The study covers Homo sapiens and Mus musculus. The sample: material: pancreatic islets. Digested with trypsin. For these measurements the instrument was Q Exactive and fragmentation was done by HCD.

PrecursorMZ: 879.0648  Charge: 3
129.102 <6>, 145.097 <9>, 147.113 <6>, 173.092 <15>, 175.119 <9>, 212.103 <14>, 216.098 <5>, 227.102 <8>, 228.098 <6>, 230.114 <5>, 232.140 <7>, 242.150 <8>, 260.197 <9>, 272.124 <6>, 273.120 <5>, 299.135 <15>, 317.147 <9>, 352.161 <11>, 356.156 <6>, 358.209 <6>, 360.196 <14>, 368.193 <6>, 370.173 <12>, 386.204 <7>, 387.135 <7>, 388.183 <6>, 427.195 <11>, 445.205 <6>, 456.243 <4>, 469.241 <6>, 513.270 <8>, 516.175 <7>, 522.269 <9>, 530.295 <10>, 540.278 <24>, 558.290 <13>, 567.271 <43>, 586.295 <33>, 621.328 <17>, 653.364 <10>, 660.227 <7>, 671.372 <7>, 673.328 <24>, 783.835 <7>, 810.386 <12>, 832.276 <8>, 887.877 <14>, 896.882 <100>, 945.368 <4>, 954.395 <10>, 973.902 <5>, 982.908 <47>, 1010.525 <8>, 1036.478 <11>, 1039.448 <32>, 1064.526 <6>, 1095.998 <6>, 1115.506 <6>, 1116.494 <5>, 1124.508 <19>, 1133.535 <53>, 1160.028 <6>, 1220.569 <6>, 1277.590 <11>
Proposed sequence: ATGSAGLLGDPEC(cam)EGSPPEHSPEQGR (0.99)
Precursor error: +4.2 ppm
Backbone bonds with an ion: 20 of 25
From protein: Brefeldin A-inhibited guanine nucleotide-exchange protein 3 (ARFGEF3, Q5TH69)
Residues: 1046-1071
Precursor neutral mass: 2634.173 Da
Order not fixed by the main ion series: A1-T2, P11-E12, C13-E14, P18-E19, P22-E23
Explained peaks: 145.097: a2; 173.092: b2; 175.119: y1; 212.103: b3-H2O; 216.098: internal GSA; 227.102: internal PE; 230.114: b3; 232.140: y2; 242.150: internal AGL; 273.120: internal GSAG; 299.135: b4-H2O; 317.147: b4; 360.196: y3; 370.173: b5-H2O; 387.135: internal PEC(cam); 388.183: b5; 427.195: b6-H2O; 445.205: b6; 516.175: internal PEC(cam)E; 530.295: a7; 540.278: b7-H2O; 558.290: b7; 567.271: y10^2+; 586.295: y5; 653.364: b8-H2O; 660.227: internal PEC(cam)EGS; 671.372: b8; 673.328: y6; 783.835: y14^2+; 810.386: y7; 887.877: y16-H2O^2+; 896.882: y16^2+; 954.395: y17^2+; 973.902: y18-H2O^2+; 982.908: y18^2+; 1036.478: y9; 1039.448: y19^2+; 1095.998: y20^2+; 1124.508: y21^2+; 1133.535: y10; 1160.028: y22^2+; 1220.569: y11; 1277.590: y12